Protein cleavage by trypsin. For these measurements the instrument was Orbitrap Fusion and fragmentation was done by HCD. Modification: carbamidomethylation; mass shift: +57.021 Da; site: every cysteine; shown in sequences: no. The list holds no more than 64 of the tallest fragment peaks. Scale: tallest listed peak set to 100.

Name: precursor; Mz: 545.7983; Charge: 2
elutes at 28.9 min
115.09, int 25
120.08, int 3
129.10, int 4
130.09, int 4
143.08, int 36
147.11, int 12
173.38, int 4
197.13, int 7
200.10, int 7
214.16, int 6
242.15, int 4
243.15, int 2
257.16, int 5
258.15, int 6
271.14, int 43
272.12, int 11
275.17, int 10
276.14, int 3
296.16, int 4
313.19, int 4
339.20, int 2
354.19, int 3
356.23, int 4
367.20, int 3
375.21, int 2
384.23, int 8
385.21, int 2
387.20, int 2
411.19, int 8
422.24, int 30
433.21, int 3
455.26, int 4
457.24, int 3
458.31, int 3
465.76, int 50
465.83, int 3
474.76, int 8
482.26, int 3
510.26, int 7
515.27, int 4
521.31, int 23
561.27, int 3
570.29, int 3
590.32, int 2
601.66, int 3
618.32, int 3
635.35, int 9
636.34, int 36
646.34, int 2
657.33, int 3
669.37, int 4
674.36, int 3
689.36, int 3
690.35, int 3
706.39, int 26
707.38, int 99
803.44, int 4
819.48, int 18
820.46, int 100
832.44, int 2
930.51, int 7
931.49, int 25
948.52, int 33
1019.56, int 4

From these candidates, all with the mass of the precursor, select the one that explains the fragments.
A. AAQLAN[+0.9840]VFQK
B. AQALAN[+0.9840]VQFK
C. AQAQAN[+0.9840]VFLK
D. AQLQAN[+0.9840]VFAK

A, that is, AAQLAN[+0.9840]VFQK. Matched b and y ion counts: 17 for A, 14 for B, 5 for C and 4 for D.

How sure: 99%
What each peak is: a2 (115.09); immonium F (120.08); y1-H2O (129.10); y1-NH3 (130.09); b2 (143.08); y1 (147.11); internal AQ (200.10); internal QL-CO (214.16); internal QL (242.15); a3 (243.15); y2-H2O (257.16); y2-NH3 (258.15); b3 (271.14); y2 (275.17); internal FQ (276.14); internal AQL (313.19); y6²⁺ (354.19); a4 (356.23); b4-NH3 (367.20); internal VFQ (375.21); b4 (384.23); y3 (422.24); internal AN[+0.9840]VF (433.21); b5 (455.26); y8²⁺ (474.76); y4 (521.31); b6 (570.29); y5 (636.34); b7 (669.37); y6-NH3 (690.35); y6 (707.38); y7-NH3 (803.44); y7 (820.46); y8-NH3 (931.49); y8 (948.52); y9 (1019.56)